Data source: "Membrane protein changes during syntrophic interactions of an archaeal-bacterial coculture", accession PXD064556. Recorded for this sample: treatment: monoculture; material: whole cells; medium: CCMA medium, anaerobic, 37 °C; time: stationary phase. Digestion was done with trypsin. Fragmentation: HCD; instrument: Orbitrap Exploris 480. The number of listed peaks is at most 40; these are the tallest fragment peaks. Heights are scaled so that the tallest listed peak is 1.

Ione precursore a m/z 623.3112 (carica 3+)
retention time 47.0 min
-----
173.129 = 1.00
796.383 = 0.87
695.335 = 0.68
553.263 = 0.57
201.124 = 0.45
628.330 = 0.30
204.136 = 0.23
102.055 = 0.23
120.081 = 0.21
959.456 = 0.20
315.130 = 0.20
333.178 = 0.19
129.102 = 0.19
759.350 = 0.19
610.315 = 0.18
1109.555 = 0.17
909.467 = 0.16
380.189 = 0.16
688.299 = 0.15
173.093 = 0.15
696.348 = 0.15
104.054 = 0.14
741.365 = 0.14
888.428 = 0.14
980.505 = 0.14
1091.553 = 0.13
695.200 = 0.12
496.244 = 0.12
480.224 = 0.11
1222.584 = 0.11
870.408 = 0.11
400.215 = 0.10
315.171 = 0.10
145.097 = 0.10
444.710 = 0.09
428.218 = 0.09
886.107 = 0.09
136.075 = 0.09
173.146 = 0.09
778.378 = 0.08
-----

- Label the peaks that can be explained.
  102.06 -> immonium E; 104.05 -> immonium M; 129.10 -> y1-H2O; 136.08 -> immonium Y; 145.10 -> int. TA-CO; 173.09 -> int. TA; 173.13 -> a2; 201.12 -> b2; 204.14 -> y2; 315.13 -> int. AEN; 315.17 -> y3-H2O; 333.18 -> y3; 428.22 -> int. AENI; 496.24 -> y4; 553.26 -> y5; 610.32 -> b6-H2O; 628.33 -> b6; 695.34 -> y7; 741.37 -> b7-H2O; 778.38 -> y8-H2O; 796.38 -> y8; 870.41 -> b8-H2O; 888.43 -> b8; 909.47 -> y9; 959.46 -> b9; 980.51 -> y10; 1091.55 -> y11-H2O; 1109.56 -> y11; 1222.58 -> y12-H2O

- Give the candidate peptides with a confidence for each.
  TVAENIMEALTAAGYEGK
Confidence in the match: very high
Lower-ranked matches: none found

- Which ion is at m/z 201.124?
  Peak at m/z 201.124, assigned b2: the first 2 residues (TV), charge 1+.